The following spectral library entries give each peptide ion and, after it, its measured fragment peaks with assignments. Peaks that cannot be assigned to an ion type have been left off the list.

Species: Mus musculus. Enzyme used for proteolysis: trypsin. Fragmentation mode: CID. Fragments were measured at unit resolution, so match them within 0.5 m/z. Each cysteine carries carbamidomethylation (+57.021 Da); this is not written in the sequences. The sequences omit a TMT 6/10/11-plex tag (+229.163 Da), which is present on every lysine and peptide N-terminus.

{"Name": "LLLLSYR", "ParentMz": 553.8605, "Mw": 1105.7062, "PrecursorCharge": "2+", "ms2": [
  {"mz": 343.3, "I": 135, "assignment": "b(1)"},
  {"mz": 456.3, "I": 126, "assignment": "b(2)"},
  {"mz": 538.1, "I": 109, "assignment": "y(4)"},
  {"mz": 544.9, "I": 999, "assignment": "prec-H2O(2+)"},
  {"mz": 569.4, "I": 263, "assignment": "b(3)"},
  {"mz": 651.3, "I": 127, "assignment": "y(5)"},
  {"mz": 682.4, "I": 289, "assignment": "b(4)"},
  {"mz": 751.3, "I": 154, "assignment": "b(5)-H2O"},
  {"mz": 764.2, "I": 376, "assignment": "y(6)"},
  {"mz": 769.4, "I": 275, "assignment": "b(5)"},
  {"mz": 914.4, "I": 158, "assignment": "b(6)-H2O"}
]}
Posterior probability: 95%

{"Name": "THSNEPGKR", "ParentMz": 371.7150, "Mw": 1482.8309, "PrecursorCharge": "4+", "ms2": [
  {"mz": 343.7, "I": 538, "assignment": "y(4)(2+)"},
  {"mz": 367.2, "I": 999, "assignment": "prec-H2O(4+)"},
  {"mz": 399.7, "I": 327, "assignment": "b(5)(2+)"},
  {"mz": 508.8, "I": 195, "assignment": "y(7)(2+)"}
]}
Posterior probability: 98%

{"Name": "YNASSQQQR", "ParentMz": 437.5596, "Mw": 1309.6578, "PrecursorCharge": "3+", "ms2": [
  {"mz": 175.1, "I": 102, "assignment": "y(1)"},
  {"mz": 280.0, "I": 65, "assignment": "y(4)(2+)"},
  {"mz": 303.2, "I": 78, "assignment": "y(2)"},
  {"mz": 333.1, "I": 309, "assignment": "b(4)(2+)"},
  {"mz": 367.5, "I": 408, "assignment": "y(6)(2+) or b(5)-H2O(2+)"},
  {"mz": 431.6, "I": 999, "assignment": "prec-H2O(3+)"},
  {"mz": 504.8, "I": 148, "assignment": "b(7)(2+)"},
  {"mz": 507.2, "I": 58, "assignment": "b(2)"},
  {"mz": 559.0, "I": 107, "assignment": "y(4)"},
  {"mz": 578.1, "I": 162, "assignment": "b(3)"},
  {"mz": 579.3, "I": 44, "assignment": "b(3)+i"},
  {"mz": 646.1, "I": 224, "assignment": "y(5)"},
  {"mz": 647.1, "I": 61, "assignment": "y(5)+i"},
  {"mz": 665.1, "I": 103, "assignment": "b(4)"},
  {"mz": 733.2, "I": 40, "assignment": "y(6)"}
]}
Posterior probability: 99%

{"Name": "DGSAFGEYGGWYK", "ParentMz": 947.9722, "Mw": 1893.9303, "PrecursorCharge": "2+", "ms2": [
  {"mz": 345.3, "I": 318, "assignment": "b(1)"},
  {"mz": 376.3, "I": 324, "assignment": "y(1)"},
  {"mz": 489.2, "I": 330, "assignment": "b(3)"},
  {"mz": 539.3, "I": 407, "assignment": "y(2)"},
  {"mz": 560.3, "I": 360, "assignment": "b(4)"},
  {"mz": 679.3, "I": 162, "assignment": "a(5)"},
  {"mz": 707.2, "I": 504, "assignment": "b(5)"},
  {"mz": 725.3, "I": 194, "assignment": "y(3)"},
  {"mz": 764.2, "I": 225, "assignment": "b(6)"},
  {"mz": 782.4, "I": 288, "assignment": "y(4)"},
  {"mz": 839.4, "I": 681, "assignment": "y(5)"},
  {"mz": 865.5, "I": 143, "assignment": "a(7)"},
  {"mz": 893.4, "I": 893, "assignment": "b(7)"},
  {"mz": 939.0, "I": 884, "assignment": "prec-H2O(2+)"},
  {"mz": 1002.6, "I": 999, "assignment": "y(6)"},
  {"mz": 1028.4, "I": 131, "assignment": "a(8)"},
  {"mz": 1056.6, "I": 545, "assignment": "b(8)"},
  {"mz": 1113.4, "I": 265, "assignment": "b(9)"},
  {"mz": 1131.7, "I": 232, "assignment": "y(7)"},
  {"mz": 1170.5, "I": 269, "assignment": "b(10)"},
  {"mz": 1188.6, "I": 827, "assignment": "y(8)"},
  {"mz": 1328.6, "I": 129, "assignment": "a(11)"},
  {"mz": 1335.8, "I": 589, "assignment": "y(9)"},
  {"mz": 1356.5, "I": 406, "assignment": "b(11)"},
  {"mz": 1406.9, "I": 289, "assignment": "y(10)"},
  {"mz": 1519.6, "I": 371, "assignment": "b(12)"},
  {"mz": 1550.6, "I": 656, "assignment": "y(12)"},
  {"mz": 1551.6, "I": 184, "assignment": "y(12)+i"}
]}
Posterior probability: 99%